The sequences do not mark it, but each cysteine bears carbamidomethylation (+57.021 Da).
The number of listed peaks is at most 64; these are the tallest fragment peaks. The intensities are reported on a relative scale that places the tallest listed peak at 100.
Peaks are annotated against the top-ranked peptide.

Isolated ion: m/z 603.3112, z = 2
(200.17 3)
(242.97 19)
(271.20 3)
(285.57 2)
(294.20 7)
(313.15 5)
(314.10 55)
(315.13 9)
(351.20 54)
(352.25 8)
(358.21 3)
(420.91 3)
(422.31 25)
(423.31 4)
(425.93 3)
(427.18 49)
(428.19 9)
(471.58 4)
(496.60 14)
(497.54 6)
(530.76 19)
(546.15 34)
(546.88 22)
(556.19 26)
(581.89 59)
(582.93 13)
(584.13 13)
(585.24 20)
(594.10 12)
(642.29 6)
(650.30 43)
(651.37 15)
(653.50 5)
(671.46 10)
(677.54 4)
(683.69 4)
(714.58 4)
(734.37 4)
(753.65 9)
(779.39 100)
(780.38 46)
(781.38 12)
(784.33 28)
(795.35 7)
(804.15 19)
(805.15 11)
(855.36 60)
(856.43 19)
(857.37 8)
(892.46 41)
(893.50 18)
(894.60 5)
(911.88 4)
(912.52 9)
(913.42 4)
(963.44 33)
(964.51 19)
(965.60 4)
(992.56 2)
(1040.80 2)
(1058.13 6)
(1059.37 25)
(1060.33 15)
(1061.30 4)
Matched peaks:
- 242.97: b2
- 294.20: y2
- 314.10: b3
- 351.20: y3
- 352.25: y3 iso1
- 422.31: y4
- 423.31: y4 iso1
- 427.18: b4
- 428.19: b4 iso1
- 546.15: y10^2
- 556.19: b5
- 594.10: parent-18^2
- 650.30: y6
- 651.37: y6 iso1
- 779.39: y7
- 780.38: y7 iso1
- 784.33: b7
- 855.36: b8
- 856.43: b8 iso1
- 892.46: y8
- 893.50: y8 iso1
- 912.52: b9
- 913.42: b9 iso1
- 963.44: y9
- 964.51: y9 iso1
- 1059.37: b10
- 1060.33: b10 iso1
Sequence: [Carbamyl]-AQALEDLAGFK, uncertain, 45%; else [Carbamyl]-AQAIEDLAGFK, uncertain, 45%
These differ only by I and L, which have the same mass.
Precursor neutral mass: 1204.608 Da

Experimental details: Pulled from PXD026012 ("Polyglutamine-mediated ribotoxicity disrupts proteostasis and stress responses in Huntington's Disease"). Species in the dataset: Homo sapiens and Mus musculus. Recorded for this sample: method: CID, ion trap MS/MS peak list (MaxQuant). Digestion of the proteins employed trypsin. Expect fragment mass errors of up to 0.5 m/z.